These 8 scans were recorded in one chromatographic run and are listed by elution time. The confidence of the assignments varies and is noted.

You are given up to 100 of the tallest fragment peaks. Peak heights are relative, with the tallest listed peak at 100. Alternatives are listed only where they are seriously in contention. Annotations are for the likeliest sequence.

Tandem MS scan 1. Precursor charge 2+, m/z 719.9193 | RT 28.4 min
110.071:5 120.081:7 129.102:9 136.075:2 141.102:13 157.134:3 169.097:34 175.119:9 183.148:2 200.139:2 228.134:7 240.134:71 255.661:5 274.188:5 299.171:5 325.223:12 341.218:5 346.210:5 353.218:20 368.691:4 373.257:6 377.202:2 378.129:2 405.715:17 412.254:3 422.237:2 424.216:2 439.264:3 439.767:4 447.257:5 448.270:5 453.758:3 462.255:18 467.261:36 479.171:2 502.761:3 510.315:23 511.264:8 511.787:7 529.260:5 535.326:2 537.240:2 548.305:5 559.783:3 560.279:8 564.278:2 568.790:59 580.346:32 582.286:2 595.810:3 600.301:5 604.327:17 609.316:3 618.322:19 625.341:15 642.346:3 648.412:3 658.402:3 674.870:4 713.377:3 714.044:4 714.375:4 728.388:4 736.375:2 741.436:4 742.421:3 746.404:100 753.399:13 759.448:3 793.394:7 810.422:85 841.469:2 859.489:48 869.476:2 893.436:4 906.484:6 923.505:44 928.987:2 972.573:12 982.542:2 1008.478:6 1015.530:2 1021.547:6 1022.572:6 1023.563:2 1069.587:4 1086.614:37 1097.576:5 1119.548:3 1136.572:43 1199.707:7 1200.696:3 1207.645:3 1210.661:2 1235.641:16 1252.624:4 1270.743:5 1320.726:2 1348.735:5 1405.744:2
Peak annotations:
346.210: y4
447.257: y5 +T
548.305: y6 +T
746.404: y8 +PT
859.489: y9 +I
972.573: y10 +I
1086.614: y11 +N
1199.707: y12 +I
1270.743: y13 +A
169.097: b2 +[Delta:H(2)C(2)]-AA
240.134: b3 +A
353.218: b4 +I
467.261: b5 +N
580.346: b6 +I
129.102: y1-H2O
200.139: y2-H2O
728.388: y8-H2O
1069.587: y11-NH3
141.102: a2
325.223: a4
439.264: a5
228.134: internal-IN
299.171: internal-AIN
341.218: internal-INI
412.254: internal-AINI
529.260: internal-PTTTGA
Candidates:
1. [Delta:H(2)C(2)]-AAAINIIPTTTGAAK [fairly confident, 90%]
Explained intensity: 45%
Backbone bonds with an ion: 9 of 14

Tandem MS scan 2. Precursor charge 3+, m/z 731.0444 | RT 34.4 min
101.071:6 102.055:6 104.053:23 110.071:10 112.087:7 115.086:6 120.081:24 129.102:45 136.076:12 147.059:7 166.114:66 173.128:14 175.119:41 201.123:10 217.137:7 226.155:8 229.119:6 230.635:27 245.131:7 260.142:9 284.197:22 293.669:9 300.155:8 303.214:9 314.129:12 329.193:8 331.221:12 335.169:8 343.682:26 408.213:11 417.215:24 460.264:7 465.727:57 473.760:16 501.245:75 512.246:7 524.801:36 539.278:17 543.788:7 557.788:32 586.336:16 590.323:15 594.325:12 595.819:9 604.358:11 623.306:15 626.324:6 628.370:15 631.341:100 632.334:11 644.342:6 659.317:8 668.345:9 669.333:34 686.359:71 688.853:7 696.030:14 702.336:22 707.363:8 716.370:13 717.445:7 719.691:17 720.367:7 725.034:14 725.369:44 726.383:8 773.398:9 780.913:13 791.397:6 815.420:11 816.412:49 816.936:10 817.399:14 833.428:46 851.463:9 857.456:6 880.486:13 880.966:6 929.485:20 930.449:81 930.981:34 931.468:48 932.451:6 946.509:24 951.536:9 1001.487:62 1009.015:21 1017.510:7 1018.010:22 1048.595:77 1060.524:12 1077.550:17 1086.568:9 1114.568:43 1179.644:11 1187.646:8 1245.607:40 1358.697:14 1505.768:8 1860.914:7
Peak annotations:
175.119: y1 +R
331.221: y2 +R
166.114: y2++
460.264: y3 +E
230.635: y3++
686.359: y5 +PE
343.682: y5++
833.428: y6 +F
417.215: y6++
946.509: y7 +I
473.760: y7++
1077.550: y8 +M
539.278: y8++
595.819: y9++ +L
631.341: y10++ +A
688.853: y11++ +D
780.913: y13++ +AL
930.981: y16++ +TQA
702.336: b6
815.420: b7 +L
408.213: b7++
930.449: b8 +D
465.727: b8++
1001.487: b9 +A
501.245: b9++
1114.568: b10 +L
557.788: b10++
1245.607: b11 +M
623.306: b11++
1358.697: b12 +I
1505.768: b13 +F
1860.914: b16 +PEE
1009.015: b17++ +R
668.345: y5-H2O
669.333: y5-NH3
335.169: y5-NH3++
929.485: y7-NH3
1060.524: y8-NH3
314.129: b2-NH3
147.059: a1
1086.568: a10
725.034: parent-H2O+++
725.369: parent-NH3+++
201.123: internal-LD-CO
217.137: internal-LM-CO
229.119: internal-LD
245.131: internal-LM
300.155: internal-ALD
512.246: internal-PEER
101.071: imm(Q)
102.055: imm(E)
104.053: imm(M)
112.087: imm(R-NH3)
120.081: imm(F)
Candidates:
1. C[Propionamide]RTQAALDALMIFPEERR [leaning, 75%]

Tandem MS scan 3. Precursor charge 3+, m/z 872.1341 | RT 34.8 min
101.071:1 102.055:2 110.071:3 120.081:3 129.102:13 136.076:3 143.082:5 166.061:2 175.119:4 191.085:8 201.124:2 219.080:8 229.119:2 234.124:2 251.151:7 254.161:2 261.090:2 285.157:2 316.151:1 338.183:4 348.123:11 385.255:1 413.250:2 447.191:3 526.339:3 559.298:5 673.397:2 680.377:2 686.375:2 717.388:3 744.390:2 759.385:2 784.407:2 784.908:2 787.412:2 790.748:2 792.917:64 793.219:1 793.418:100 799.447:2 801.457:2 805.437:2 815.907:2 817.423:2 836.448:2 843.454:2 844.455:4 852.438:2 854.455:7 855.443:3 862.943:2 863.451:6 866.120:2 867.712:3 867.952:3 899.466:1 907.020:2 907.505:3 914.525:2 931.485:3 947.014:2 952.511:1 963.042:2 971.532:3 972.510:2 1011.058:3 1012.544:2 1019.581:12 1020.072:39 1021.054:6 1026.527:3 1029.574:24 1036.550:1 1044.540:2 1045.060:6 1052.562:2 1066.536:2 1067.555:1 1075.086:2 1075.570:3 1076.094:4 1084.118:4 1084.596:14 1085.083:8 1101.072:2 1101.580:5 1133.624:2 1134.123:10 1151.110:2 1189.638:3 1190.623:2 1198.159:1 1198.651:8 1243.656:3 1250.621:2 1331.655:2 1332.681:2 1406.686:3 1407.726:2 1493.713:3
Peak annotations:
175.119: y1 +R
559.298: y5
787.412: y7 +LD
1331.655: y12
744.390: y13++ +R
792.917: y14++ +P
1044.540: y18++
1101.072: y19++ +L
413.250: b4
526.339: b5 +L
673.397: b6 +F
801.457: b7 +Q
1029.574: b9 +ID
784.407: y14-NH3++
1012.544: b9-NH3
854.455: b15-H2O++
385.255: a4
866.120: parent-NH3+++
285.157: internal-GQV
101.071: imm(Q)
120.081: imm(F)
784.908: y14-NH3++ M+1
793.418: y14++ M+1
1101.580: y19++ M+1
Candidates:
1. KGQVLFQIDPRPFQATLDQAQGR as its M+1 isotope [tentative, 50%]
2. KGQVLFQIDPRPFQ[Deamidated]ATLDQAQGR [tentative, 40%]

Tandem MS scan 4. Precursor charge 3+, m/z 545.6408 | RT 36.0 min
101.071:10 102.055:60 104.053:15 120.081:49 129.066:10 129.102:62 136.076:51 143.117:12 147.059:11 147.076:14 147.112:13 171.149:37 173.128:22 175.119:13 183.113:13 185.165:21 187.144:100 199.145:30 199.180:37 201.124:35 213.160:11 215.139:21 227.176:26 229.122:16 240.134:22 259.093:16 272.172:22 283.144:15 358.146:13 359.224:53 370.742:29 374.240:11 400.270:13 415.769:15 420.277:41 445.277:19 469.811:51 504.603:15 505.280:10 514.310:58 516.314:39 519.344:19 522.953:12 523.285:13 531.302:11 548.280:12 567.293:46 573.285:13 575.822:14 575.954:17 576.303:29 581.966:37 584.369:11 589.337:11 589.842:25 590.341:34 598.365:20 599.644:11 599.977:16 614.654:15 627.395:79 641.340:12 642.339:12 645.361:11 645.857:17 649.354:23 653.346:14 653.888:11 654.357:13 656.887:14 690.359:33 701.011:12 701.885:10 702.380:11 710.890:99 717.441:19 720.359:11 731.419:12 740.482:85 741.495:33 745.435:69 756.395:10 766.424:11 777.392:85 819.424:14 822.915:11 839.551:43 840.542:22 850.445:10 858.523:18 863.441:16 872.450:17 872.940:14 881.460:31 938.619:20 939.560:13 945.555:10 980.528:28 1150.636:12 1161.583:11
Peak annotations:
147.112: y1 +K
374.240: y3 +NL
445.277: y4 +A
516.314: y5 +A
690.359: y6 +C[Propionamide]
777.392: y7 +S
576.303: y10++ +NFL
710.890: y12++ +LR
215.139: b2 +TI
598.365: b5 +LRN
745.435: b6 +F
858.523: b7 +L
945.555: b8 +S
129.102: y1-H2O
567.293: y10-H2O++
701.885: y12-H2O++
702.380: y12-NH3++
187.144: a2
717.441: a6
531.302: internal-LRNF
120.081: imm(F)
Candidates:
1. TILRNFLSC[Propionamide]AANLK [fairly confident, 90%]
Explained intensity: 31%
Backbone bonds with an ion: 10 of 13

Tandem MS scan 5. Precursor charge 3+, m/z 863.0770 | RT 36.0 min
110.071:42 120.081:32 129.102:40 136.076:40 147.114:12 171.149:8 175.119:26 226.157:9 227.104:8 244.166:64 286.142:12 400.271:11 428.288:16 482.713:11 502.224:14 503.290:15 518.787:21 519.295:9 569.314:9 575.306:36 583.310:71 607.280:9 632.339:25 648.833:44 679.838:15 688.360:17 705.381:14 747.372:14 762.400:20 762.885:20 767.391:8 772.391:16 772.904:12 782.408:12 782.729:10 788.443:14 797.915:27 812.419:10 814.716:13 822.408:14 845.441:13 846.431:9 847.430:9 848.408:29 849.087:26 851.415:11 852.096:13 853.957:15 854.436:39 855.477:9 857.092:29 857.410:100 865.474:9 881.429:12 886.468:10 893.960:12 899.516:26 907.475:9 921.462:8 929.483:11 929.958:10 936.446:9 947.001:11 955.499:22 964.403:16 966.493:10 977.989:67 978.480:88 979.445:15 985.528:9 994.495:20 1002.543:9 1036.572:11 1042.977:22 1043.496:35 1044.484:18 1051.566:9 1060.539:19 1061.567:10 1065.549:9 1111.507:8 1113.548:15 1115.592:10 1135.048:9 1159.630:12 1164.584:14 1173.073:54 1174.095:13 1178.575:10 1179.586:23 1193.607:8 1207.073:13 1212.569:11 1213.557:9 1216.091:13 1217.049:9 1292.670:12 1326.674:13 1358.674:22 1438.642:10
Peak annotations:
175.119: y1 +R
503.290: y5
632.339: y6 +E
747.372: y7 +D
1002.543: y9 +VR
575.306: y10++ +F
688.360: y12++ +PE
812.419: y14++ +FT
893.960: y15++ +Y
929.483: y16++ +A
977.989: y17++ +P
1043.496: y18++ +M
502.224: b4
964.403: b8
482.713: b8++
1111.507: b9 +F
1438.642: b12 +TPE
1042.977: b17++
1135.048: b19++ +IA
1178.575: b20++ +S
1207.073: b21++ +G
985.528: y9-NH3
1358.674: y12-NH3
679.838: y12-NH3++
857.092: parent-H2O+++
857.410: parent-NH3+++
120.081: imm(F)
136.076: imm(Y)
Candidates:
1. NGC[Propionamide]RMPAYFTPEFVRDEIASGR [leaning, 70%]

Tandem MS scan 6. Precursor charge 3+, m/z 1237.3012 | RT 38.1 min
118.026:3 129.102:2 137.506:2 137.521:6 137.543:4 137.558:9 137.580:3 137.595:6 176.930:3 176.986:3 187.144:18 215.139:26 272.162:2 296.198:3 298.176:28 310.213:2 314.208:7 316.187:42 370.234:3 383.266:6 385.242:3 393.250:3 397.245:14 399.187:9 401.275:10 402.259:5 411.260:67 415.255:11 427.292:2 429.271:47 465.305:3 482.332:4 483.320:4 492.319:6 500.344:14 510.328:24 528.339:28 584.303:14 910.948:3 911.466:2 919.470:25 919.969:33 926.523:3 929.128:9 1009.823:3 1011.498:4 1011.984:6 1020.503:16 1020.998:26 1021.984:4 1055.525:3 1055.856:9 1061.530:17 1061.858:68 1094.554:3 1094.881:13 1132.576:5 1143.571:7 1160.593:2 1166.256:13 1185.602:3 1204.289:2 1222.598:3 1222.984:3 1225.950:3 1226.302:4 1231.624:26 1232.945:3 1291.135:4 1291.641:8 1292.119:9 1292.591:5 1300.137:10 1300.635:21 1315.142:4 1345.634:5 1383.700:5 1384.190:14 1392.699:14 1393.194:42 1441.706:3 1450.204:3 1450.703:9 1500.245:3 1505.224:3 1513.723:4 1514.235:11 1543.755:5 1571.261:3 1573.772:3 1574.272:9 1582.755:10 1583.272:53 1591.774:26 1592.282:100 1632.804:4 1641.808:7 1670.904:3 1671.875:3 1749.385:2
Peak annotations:
402.259: y3 +RAR
919.470: y14++
1020.503: y16++ +SD
1300.137: y21++
1392.699: y23++ +GK
1450.204: y24++ +D
1591.774: y27++ +PSV
215.139: b2 +TL
316.187: b3 +T
429.271: b4 +L
528.339: b5 +V
926.523: b9
1670.904: b16
910.948: y14-NH3++
1011.498: y16-H2O++
1011.984: y16-NH3++
1291.135: y21-H2O++
1383.700: y23-H2O++
1384.190: y23-NH3++
1441.706: y24-NH3++
1582.755: y27-H2O++
1583.272: y27-NH3++
1632.804: y28-NH3++
298.176: b3-H2O
411.260: b4-H2O
510.328: b5-H2O
187.144: a2
401.275: a4
500.344: a5
1231.624: parent-NH3+++
296.198: internal-TLV-H2O
310.213: internal-LVP
314.208: internal-TLV
397.245: internal-LVPS
399.187: internal-PSVD
427.292: internal-LTLV
584.303: internal-PSVDGK
919.969: y14++ M+1
1020.998: y16++ M+1
1291.641: y21-H2O++ M+1
1300.635: y21++ M+1
1393.194: y23++ M+1
1450.703: y24++ M+1
Candidates:
1. TLTLVPSVDGKPYALDSDGNC[Propionamide]WRVYPFIERAR [doubtful, 30%]

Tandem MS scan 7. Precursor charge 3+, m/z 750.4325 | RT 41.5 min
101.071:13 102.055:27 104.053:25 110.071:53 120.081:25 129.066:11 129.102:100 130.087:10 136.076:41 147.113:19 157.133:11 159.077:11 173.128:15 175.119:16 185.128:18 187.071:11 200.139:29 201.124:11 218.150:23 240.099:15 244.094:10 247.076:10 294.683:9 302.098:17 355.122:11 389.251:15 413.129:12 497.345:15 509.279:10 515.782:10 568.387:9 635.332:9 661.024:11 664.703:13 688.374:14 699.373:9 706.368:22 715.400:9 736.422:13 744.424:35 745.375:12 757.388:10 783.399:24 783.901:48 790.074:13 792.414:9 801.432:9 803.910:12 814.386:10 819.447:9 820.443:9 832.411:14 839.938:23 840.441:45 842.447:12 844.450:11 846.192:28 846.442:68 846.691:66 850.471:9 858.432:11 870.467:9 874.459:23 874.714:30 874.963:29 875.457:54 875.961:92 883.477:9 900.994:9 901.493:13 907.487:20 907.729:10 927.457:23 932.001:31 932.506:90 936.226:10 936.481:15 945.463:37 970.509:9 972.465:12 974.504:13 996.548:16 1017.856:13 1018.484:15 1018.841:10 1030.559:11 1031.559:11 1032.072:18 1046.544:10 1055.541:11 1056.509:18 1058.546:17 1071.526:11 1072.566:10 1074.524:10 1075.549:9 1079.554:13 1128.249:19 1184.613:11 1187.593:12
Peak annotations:
175.119: y1 +R
389.251: y3 +IT
783.399: y13++
839.938: y14++ +I
875.457: y15++ +A
932.001: y16++ +L
1031.559: y18++ +AK
185.128: b2 +LA
497.345: b5 +AKL
568.387: b6 +A
757.388: y6-NH3
870.467: y7-NH3
157.133: a2
102.055: imm(E)
136.076: imm(Y)
783.901: y13++ M+1
840.441: y14++ M+1
875.961: y15++ M+1
932.506: y16++ M+1
Candidates:
1. LAAKLAIGYTLDELRNDITR as its M+3 isotope [fairly confident, 85%]
Explained intensity: 30%
Backbone bonds with an ion: 7 of 19

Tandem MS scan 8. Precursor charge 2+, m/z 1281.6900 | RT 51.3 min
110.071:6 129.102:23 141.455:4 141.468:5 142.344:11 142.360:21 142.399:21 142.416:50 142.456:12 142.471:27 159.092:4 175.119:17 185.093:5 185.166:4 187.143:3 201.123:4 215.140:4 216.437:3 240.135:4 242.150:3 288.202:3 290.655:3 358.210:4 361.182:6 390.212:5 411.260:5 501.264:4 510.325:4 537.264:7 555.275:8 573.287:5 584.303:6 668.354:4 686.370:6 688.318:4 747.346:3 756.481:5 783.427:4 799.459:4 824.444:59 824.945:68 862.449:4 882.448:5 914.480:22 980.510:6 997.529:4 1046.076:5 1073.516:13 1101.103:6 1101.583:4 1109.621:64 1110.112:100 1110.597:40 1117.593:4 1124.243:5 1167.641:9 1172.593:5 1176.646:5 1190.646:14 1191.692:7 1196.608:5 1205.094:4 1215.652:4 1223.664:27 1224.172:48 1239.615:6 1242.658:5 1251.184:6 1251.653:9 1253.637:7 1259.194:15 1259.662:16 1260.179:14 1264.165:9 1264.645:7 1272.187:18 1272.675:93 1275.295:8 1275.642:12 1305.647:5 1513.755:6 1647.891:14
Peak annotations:
175.119: y1 +R
288.202: y2 +L
756.481: y6
1190.646: y10
1647.891: y14
824.444: y14++
1109.621: y19++
1223.664: y21++ +LD
573.287: b5
686.370: b6 +I
799.459: b7 +L
914.480: b8 +D
1242.658: b11 +TNL
1513.755: b14 +EAA
1101.103: y19-NH3++
555.275: b5-H2O
668.354: b6-H2O
997.529: b9-H2O
201.123: a2
1272.187: parent-H2O++
1272.675: parent-NH3++
824.945: y14++ M+1
1224.172: y21++ M+1
Candidates:
1. DLDKTILDTNLEAAYEIARQLR as its M+1 isotope [confident, 99%]
Explained intensity: 46%
Backbone bonds with an ion: 12 of 21

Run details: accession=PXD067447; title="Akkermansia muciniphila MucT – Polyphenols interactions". The sample derives from Akkermansia muciniphila ATCC BAA-835. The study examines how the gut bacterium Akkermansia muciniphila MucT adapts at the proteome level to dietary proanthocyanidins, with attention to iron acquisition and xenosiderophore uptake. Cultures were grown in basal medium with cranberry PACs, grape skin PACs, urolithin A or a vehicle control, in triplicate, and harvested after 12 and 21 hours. Cell pellets lysed by sonication in Tris buffer, proteins reduced, alkylated and trypsin digested; peptides analysed by nanoLC-MS/MS on an nLC1000 with an Orbitrap Exploris 480. Sample conditions: strain: MucT (ATCC BAA-835); material: cells; medium: basal medium; treatment: vehicle control; time: 12 h. Digested with trypsin. The fragmentation method was HCD, and the measurements were made on Orbitrap Exploris 480.